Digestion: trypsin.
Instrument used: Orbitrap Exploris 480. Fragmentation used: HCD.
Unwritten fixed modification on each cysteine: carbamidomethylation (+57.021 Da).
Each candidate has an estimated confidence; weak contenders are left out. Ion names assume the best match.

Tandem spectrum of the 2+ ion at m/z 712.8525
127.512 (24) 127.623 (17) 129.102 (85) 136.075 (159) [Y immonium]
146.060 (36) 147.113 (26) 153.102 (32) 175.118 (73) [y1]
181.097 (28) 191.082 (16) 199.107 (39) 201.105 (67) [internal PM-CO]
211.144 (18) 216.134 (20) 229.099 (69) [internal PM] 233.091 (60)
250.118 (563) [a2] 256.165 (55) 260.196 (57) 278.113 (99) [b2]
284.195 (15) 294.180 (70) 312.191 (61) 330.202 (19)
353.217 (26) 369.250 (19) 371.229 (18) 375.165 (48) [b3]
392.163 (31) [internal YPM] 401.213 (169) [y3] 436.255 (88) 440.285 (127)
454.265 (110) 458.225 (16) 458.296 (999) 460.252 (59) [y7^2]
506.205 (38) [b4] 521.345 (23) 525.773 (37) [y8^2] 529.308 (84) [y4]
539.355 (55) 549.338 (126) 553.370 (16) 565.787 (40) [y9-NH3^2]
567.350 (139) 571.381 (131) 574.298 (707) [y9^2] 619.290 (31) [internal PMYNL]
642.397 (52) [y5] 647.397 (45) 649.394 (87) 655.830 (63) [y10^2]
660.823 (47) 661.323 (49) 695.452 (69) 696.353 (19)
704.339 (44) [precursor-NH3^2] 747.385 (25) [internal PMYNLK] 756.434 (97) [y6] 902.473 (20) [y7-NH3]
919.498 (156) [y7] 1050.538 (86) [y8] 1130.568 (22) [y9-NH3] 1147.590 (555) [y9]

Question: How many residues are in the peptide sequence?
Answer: Its length is 11 residues.

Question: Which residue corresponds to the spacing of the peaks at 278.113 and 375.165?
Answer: Delta = 97.052; match: proline (P) (residue mass 97.053).

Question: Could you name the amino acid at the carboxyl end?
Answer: Arginine, written R.

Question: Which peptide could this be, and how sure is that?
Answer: NYPMYNLKPER
Match confidence: 99%

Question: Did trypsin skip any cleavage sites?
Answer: No missed sites.

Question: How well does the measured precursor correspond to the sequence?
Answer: The error is -1.0 ppm, given a calculated m/z of 712.8532.

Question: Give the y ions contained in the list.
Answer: y1, y3, y4, y5, y6, y7, y8, y9 and y10.